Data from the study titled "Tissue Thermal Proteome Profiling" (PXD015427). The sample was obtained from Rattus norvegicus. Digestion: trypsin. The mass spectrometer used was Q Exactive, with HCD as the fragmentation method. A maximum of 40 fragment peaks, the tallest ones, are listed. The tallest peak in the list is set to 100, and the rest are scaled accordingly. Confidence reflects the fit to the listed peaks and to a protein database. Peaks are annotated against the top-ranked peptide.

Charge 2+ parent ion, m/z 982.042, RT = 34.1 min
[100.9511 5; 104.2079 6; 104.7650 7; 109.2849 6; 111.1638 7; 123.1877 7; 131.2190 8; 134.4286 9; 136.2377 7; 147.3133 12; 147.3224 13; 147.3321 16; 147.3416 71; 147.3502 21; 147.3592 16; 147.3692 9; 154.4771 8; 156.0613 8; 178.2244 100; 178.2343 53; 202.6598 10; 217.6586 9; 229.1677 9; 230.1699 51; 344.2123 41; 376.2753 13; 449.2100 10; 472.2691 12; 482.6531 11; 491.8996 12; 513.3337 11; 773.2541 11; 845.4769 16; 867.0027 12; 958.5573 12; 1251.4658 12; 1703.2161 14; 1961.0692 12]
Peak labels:
- 376.2753: y1
- 513.3337: y2
- 344.2123: b1
- 472.2691: b2
- 845.4769: b5
- 958.5573: b6
- 230.1699: intact tag
Proposed peptides: {"[TMT6plex]-NQPIYIQYSNHK[TMT6plex]": "99%"}
Mods: a TMT 6/10/11-plex tag on the N-terminus and a TMT 6/10/11-plex tag on K12
Calculated mass: 1962.0729 Da
Explained intensity: 23%
Cleavages seen: 6 of 11
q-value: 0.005
Protein match: Polypyrimidine tract-binding protein 2 (Ptbp2, Q66H20)
Species: Rattus norvegicus
Order taken from the database: P3-Y5, Q7-N10